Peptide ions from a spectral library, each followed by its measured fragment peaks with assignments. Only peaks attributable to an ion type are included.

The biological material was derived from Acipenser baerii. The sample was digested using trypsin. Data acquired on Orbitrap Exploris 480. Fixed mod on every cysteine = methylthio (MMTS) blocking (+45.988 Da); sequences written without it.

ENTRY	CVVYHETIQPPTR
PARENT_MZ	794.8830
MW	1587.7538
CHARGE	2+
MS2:
110.071   6522 [H immonium]
136.076   2886 [Y immonium]
175.119   3017 [y1]
221.077   2922 [a2]
249.072   4794 [b2]
348.140   2483 [b3]
470.272   4206 [y4]
539.785   4936 [y9^2]
812.466   6128 [y7]
941.506   10000 [y8]
1078.564   8111 [y9]
1241.627   4761 [y10]
END
Confidence in the match: confident